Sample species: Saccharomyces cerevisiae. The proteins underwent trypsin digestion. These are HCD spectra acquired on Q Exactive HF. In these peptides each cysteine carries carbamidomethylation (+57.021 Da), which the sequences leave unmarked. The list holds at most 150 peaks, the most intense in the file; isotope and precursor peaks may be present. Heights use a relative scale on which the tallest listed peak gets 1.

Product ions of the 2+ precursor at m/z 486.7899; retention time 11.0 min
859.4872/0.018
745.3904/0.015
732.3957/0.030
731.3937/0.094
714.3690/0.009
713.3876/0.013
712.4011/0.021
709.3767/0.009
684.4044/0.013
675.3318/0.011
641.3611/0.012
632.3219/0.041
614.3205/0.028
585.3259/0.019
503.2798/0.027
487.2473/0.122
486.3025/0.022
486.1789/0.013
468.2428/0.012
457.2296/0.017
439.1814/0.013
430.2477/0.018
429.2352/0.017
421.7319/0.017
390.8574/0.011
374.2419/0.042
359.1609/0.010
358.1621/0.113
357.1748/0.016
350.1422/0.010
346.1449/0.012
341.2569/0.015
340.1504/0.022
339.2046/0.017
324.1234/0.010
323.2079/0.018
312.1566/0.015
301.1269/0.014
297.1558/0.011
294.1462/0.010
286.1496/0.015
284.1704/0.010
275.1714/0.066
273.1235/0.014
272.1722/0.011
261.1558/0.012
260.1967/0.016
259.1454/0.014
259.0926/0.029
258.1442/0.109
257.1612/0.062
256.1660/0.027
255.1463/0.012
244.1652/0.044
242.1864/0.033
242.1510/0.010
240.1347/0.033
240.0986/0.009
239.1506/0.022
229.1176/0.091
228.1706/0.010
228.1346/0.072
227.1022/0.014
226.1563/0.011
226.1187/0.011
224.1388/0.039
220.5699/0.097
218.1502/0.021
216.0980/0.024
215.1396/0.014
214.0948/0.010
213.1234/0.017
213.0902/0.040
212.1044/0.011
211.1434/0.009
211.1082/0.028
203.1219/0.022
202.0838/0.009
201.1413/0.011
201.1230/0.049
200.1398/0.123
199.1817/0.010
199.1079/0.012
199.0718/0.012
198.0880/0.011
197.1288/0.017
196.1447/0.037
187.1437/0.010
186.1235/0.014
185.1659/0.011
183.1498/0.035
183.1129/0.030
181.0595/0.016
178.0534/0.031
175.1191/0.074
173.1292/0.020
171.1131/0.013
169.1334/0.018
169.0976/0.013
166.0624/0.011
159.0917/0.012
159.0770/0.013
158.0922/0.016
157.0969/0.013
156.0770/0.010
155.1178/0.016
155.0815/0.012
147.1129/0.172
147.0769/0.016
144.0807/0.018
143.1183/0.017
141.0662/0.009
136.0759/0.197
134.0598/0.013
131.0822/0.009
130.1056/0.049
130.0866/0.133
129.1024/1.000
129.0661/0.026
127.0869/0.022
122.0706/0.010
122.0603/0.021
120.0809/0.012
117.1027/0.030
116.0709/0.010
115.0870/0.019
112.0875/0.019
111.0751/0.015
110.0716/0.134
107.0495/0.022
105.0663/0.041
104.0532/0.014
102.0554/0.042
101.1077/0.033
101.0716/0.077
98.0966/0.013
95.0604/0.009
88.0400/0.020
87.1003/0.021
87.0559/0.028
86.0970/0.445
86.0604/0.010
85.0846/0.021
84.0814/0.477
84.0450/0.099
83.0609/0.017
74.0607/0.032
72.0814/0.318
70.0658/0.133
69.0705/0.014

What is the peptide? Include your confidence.
IKVEEVQK, probability 99%

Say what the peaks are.
y1-H2O (129.1024), Imm-K-NH3 (84.0814), Imm-L/I (86.0970), Imm-V (72.0814), y1 (147.1129), y1-NH3 (130.0866), int VEE (358.1621), y2-NH3 (258.1442), Imm-E-H2O (84.0450), y6 (731.3937), Imm-Q (101.0716), y2 (275.1714), y2-H2O (257.1612), y1-H2O iso1 (130.1056), Imm-E (102.0554), y3 (374.2419), y5 (632.3219), b2 (242.1864), Imm-K (101.1077), y6 iso1 (732.3957), y5-H2O (614.3205), y4 (503.2798), int VEE-H2O (340.1504), Imm-K-NH3 iso1 (85.0846), Imm-L/I iso1 (87.1003), y7 (859.4872), y7²⁺ (430.2477), y7-NH3²⁺ (421.7319), int VEEV (457.2296), int EVQ (357.1748), b3 (341.2569), y2-NH3 iso1 (259.1454), y6-H2O (713.3876), y6-NH3 (714.3690)

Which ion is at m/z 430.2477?
Ion: y7²⁺. m/z: 430.2477. Corresponds to the last 7 residues (KVEEVQK), charge 2+.

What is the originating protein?
Multisite-specific tRNA:(cytosine-C(5))-methyltransferase (NCL1, P38205), residues 439 to 446.

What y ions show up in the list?
y1, y2, y3, y4, y5, y6 and y7.

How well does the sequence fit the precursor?
The deviation from the calculated m/z of 486.7898 is +0.1 ppm.